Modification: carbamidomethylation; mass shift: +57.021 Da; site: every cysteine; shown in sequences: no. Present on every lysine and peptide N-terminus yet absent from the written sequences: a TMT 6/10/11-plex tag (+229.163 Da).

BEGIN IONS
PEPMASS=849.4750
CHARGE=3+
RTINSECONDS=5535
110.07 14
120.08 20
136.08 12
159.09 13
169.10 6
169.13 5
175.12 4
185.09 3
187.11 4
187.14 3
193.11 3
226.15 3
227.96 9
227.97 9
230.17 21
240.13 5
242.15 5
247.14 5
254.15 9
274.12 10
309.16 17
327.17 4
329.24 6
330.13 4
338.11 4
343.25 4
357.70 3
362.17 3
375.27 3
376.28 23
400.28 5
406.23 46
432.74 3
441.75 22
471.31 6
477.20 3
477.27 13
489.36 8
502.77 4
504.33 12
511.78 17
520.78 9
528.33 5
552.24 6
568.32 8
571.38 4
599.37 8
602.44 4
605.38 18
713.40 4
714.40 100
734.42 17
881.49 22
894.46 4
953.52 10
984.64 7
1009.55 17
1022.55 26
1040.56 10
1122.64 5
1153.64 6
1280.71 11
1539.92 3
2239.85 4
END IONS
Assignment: VAAGADPAASLLGTLQFETQK (confidence 99%)
Theoretical neutral mass: 2545.4157 Da
Error: -4.9 ppm
Intensity explained: 55%
Cleavages seen: 17 of 20
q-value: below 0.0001
Order not shown by the fragments: P7-A9, G13-T14
Ions assigned: 376.28 (y1), 504.33 (y2), 605.38 (y3), 734.42 (y4), 881.49 (y5), 1009.55 (y6), 1122.64 (y7), 1280.71 (y9), 329.24 (b1), 400.28 (b2), 471.31 (b3), 528.33 (b4), 599.37 (b5), 714.40 (b6), 953.52 (b9), 1040.56 (b10), 1153.64 (b11), 432.74 (y5-17^2), 1022.55 (b10-18), 571.38 (a5), 169.10 (int PA), 240.13 (int PAA), 242.15 (int LQ), 327.17 (int PAAS), 120.08 (imm. F), 230.17 (intact tag)

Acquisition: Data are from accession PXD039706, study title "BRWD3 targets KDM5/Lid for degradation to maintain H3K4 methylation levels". Sample origin: Drosophila melanogaster. Proteins were cut into peptides with trypsin. Spectra from Orbitrap Fusion, fragmentation method HCD.